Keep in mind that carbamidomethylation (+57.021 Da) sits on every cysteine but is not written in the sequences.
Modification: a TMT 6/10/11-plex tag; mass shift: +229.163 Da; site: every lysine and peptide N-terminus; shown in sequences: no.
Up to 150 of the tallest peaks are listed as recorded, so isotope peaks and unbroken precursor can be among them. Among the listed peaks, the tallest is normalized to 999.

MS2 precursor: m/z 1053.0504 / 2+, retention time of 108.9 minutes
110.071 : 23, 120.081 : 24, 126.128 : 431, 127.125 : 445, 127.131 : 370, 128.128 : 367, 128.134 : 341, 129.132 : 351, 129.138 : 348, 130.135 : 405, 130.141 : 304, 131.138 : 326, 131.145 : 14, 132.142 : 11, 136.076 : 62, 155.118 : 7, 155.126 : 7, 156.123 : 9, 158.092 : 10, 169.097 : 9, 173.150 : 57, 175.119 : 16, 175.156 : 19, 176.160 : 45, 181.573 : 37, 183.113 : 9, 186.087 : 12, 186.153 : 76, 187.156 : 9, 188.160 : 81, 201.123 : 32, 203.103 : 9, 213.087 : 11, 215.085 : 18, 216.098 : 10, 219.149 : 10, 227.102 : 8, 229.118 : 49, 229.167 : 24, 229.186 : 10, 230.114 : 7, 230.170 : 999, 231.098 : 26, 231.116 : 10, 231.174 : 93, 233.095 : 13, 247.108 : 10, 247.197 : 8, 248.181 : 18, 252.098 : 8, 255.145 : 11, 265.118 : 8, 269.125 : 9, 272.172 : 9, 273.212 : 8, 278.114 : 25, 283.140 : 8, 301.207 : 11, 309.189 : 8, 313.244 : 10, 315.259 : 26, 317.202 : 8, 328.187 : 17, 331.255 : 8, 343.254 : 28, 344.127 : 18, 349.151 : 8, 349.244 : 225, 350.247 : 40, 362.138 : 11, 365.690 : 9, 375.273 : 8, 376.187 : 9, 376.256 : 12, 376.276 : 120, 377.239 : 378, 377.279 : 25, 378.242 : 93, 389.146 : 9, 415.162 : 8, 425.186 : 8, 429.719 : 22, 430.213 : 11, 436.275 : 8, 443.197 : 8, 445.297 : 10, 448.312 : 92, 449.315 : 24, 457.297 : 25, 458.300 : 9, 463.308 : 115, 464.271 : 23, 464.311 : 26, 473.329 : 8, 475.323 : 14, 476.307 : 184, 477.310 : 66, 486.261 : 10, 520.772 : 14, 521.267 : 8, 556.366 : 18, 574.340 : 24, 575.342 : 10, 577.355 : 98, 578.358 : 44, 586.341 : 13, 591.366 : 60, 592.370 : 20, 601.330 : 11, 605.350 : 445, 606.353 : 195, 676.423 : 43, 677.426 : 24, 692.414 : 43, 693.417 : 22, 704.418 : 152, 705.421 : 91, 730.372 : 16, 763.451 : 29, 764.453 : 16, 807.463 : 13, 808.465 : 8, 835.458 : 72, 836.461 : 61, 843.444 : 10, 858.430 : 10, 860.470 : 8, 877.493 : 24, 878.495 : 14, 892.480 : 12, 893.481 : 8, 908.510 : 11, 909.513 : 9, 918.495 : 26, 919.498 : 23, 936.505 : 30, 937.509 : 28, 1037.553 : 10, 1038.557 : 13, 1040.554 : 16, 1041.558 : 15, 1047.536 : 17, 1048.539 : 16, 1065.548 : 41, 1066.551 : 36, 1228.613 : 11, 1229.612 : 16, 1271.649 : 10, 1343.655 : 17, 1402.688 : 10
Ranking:
  FVEVMTEYNATQSK (confidence 0.99)
PTMs: only the fixed ones
Mass error: -2.6 ppm
Share of listed intensity explained: 89%
Backbone bonds with an ion: 13 of 13
From protein: Syntaxin-1B (Stx1b, P61264)
Position in protein: 126-139
Observed mass: 2104.086 Da
Marked peaks:
y1	376.276
y2	463.308
y3	591.366
y4	692.414
y5	763.451
y6	877.493
y7	1040.554
b1	377.239
b2	476.307
b3	605.350
b4	704.418
b5	835.458
b6	936.505
b7	1065.548
b8	1228.613
y2-H2O	445.297
y3-NH3	574.340
y6-NH3	860.470
b6-H2O	918.495
b7-H2O	1047.536
a1	349.244
a2	448.312
a3	577.355
a4	676.423
a5	807.463
a6	908.510
a7	1037.553
int. NA-CO	158.092
int. NA	186.087
int. VE-CO	201.123
int. TE-CO	203.103
int. TE-H2O	213.087
int. MT-H2O	215.085
int. QS	216.098
int. VE	229.118
int. TQ	230.114
int. TE	231.098
int. VM	231.116
int. MT	233.095
int. YN	278.114
int. VEV	328.187
int. MTE-H2O	344.127
int. YNA	349.151
int. MTE	362.138
F immonium	120.081
Y immonium	136.076
tag ion	230.170
reporter	126.128
reporter	127.125
reporter	127.131
reporter	128.128
reporter	128.134
reporter	129.132
reporter	129.138
reporter	130.135
reporter	130.141
reporter	131.138
reporter	131.145
reporter iso1	132.142
tag ion iso1	231.174
a1 iso1	350.247
y1 iso1	377.279
b1 iso1	378.242
a2 iso1	449.315
y2 iso1	464.311
b2 iso1	477.310
y3-NH3 iso1	575.342
a3 iso1	578.358
y3 iso1	592.370
b3 iso1	606.353
a4 iso1	677.426
y4 iso1	693.417
b4 iso1	705.421
y5 iso1	764.453
a5 iso1	808.465
b5 iso1	836.461
y6 iso1	878.495
a6 iso1	909.513
b6-H2O iso1	919.498
b6 iso1	937.509
y7 iso1	1041.558
b7-H2O iso1	1048.539
b7 iso1	1066.551
b8 iso1	1229.612

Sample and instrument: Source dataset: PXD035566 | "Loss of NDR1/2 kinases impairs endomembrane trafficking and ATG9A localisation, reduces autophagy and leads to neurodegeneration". The origin of the sample is Mus musculus. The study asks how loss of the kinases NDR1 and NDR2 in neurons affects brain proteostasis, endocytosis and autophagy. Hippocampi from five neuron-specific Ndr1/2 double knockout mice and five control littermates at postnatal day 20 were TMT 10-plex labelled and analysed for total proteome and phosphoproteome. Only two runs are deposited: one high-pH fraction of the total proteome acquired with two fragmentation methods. Sample conditions: strain: C57BL/6J background; material: hippocampus; time: postnatal day 20; extract: total proteome (phospho-enrichment flow-through), high-pH reversed-phase fraction; tmt mix: 5 control and 5 Ndr1/2 double knockout hippocampi; fraction: high-pH fraction 4. Digestion protease: trypsin. Instrument: Orbitrap Eclipse; fragmentation: HCD.